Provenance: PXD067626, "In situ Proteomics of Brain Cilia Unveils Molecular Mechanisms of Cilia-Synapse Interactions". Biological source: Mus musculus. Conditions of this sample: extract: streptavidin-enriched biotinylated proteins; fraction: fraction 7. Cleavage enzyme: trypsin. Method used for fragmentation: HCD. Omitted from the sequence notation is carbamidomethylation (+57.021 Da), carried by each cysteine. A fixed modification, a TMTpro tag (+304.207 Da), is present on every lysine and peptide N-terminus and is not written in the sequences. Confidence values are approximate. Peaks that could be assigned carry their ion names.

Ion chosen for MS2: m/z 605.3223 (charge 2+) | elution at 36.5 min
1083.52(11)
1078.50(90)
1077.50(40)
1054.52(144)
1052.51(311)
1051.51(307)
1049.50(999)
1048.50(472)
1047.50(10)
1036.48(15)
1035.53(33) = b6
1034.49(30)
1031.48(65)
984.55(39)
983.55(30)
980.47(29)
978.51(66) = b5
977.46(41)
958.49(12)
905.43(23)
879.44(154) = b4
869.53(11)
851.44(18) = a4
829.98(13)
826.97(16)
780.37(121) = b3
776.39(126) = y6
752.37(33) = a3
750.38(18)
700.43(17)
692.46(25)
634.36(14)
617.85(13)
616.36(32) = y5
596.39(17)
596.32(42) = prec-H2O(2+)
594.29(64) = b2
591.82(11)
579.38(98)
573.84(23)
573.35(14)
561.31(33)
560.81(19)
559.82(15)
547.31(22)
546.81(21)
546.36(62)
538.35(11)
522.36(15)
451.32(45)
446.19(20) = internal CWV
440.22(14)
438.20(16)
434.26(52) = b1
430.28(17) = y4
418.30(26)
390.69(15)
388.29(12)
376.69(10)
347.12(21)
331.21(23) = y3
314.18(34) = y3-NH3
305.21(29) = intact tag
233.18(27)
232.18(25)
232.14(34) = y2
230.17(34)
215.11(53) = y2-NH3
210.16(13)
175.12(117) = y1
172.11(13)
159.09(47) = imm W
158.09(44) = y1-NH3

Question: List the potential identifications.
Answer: ECWVVGR
Match probability: 0.99
Next best: -

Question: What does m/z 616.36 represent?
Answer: mz=616.36; ion=y5; description=the last 5 residues (WVVGR), charge 1+

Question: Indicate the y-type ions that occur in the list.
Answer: y1, y2, y3, y4, y5 and y6.

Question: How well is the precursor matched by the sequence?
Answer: The mass error is +0.3 ppm, as the calculated m/z is 605.3221.